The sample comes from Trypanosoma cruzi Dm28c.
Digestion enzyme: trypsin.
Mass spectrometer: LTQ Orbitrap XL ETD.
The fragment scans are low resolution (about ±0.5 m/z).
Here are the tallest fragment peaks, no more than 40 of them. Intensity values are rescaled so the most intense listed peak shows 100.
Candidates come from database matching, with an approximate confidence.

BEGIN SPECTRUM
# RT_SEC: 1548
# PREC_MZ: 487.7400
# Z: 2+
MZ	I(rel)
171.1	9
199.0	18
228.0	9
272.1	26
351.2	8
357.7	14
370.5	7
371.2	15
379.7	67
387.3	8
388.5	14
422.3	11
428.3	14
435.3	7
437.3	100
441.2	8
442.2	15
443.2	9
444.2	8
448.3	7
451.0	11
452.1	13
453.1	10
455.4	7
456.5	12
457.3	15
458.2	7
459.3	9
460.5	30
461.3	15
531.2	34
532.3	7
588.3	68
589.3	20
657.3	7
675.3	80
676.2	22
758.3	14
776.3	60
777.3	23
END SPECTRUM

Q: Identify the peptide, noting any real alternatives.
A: TPTSGC[Carbamidomethyl]VPR
ID confidence: 0.99

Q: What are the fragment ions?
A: 437.3 [y8++], 675.3 [y6], 588.3 [y5], 379.7 [y7-H2O++], 776.3 [y7], 531.2 [y4], 272.1 [y2 or a3], 777.3 [y7 13C], 676.2 [y6 13C], 589.3 [y5 13C], 199.0 [b2], 371.2 [y3], 758.3 [y7-H2O], 171.1 [a2], 387.3 [b4], 532.3 [y4 13C], 657.3 [y6-H2O]

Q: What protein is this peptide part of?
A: Flagellar attachment zone protein 1 conserved domain-containing protein (TCDM_05004, V5AZQ0), residues 1057 to 1065.

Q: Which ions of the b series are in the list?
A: b2 and b4.